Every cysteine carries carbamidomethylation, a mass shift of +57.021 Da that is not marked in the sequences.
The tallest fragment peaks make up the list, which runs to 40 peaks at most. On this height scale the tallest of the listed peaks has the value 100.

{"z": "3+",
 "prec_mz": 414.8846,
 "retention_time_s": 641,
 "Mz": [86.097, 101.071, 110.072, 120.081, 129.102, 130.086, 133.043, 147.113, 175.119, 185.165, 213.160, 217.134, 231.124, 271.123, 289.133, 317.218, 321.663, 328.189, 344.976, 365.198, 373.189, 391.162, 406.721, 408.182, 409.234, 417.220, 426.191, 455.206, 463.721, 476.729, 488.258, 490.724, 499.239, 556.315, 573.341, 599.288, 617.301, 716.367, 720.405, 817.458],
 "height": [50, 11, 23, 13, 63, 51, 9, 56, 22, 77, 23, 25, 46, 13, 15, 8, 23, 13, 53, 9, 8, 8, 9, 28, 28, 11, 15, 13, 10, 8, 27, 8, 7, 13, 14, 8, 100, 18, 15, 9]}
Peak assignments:
m/z 101.071: Q immonium
m/z 110.072: H immonium
m/z 120.081: F immonium
m/z 129.102: y_1-H2O
m/z 130.086: y_1-NH3
m/z 133.043: a_1
m/z 147.113: y_1
m/z 271.123: b_2-H2O
m/z 289.133: b_2
m/z 317.218: y_3
m/z 373.189: internal PFQ
m/z 408.182: b_3-H2O
m/z 409.234: y_7²⁺
m/z 426.191: b_3
m/z 455.206: b_7-NH3²⁺
m/z 463.721: b_7²⁺
m/z 490.724: b_8-NH3²⁺
m/z 499.239: b_8²⁺
m/z 556.315: y_5-NH3
m/z 573.341: y_5
m/z 720.405: y_6
m/z 817.458: y_7
Sequence: CKHPFQQAVK (prob. 0.99)
Elemental formula: C55H87N17O14S; Precursor error: -1.6 ppm; Cleavages seen: 7 of 9; Taxon: Frankia alni

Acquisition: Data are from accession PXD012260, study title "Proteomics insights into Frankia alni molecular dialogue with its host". Biological source: Frankia alni ACN14a. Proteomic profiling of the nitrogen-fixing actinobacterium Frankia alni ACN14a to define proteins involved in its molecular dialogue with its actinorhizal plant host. Protease for the digest: trypsin. Spectra from Q Exactive.